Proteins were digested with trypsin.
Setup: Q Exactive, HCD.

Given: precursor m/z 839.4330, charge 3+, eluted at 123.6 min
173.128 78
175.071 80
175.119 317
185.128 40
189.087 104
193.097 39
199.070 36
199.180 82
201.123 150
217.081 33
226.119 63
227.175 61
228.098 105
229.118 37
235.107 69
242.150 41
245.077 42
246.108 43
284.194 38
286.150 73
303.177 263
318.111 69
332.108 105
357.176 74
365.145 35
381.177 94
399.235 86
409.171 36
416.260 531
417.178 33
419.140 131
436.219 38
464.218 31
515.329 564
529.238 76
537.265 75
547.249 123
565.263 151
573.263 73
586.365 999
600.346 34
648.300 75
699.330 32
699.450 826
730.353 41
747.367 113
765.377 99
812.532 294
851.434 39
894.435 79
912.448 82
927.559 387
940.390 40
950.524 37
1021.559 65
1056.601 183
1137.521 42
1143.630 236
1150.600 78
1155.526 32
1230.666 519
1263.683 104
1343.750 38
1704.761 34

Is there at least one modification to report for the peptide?
No, none.

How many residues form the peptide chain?
It has 24 residues.

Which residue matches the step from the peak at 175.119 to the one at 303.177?
Here the gap is 128.058, a match for glutamine (Q) with its residue mass of 128.059.

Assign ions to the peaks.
{"internal SL-CO": 173.13, "internal SS": 175.07, "y1": 175.12, "internal LA": 185.13, "b2": 189.09, "internal SE-H2O": 199.07, "internal IL-CO": 199.18, "internal SL": 201.12, "internal SE": 217.08, "internal IL": 227.18, "b3-H2O": 228.10, "internal DI": 229.12, "internal FS": 235.11, "internal LQ": 242.15, "internal ED": 245.08, "b3": 246.11, "internal LAV": 284.19, "y2-NH3": 286.15, "y2": 303.18, "internal SED": 332.11, "internal SGYG": 365.15, "a4": 381.18, "y3-NH3": 399.24, "b4": 409.17, "y3": 416.26, "internal SSED": 419.14, "y4": 515.33, "a6": 537.27, "b6-H2O": 547.25, "b6": 565.26, "y5": 586.37, "y6": 699.45, "b8-H2O": 747.37, "b8": 765.38, "y7": 812.53, "b9-H2O": 894.44, "b9": 912.45, "y8": 927.56, "y9": 1056.60, "y10": 1143.63, "b12-H2O": 1155.53, "y11": 1230.67, "y12": 1343.75, "b17": 1704.76}

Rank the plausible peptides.
TSGYGVSLFSSSISSEDILAVLQR (very strong, 99%)
Apparently also in the isolation window: ADMVIEAVFEDLSLK/2 at m/z 840.43, with b3 318.11, b4 417.18, y9 1021.56, y10 1150.60, y11 1263.68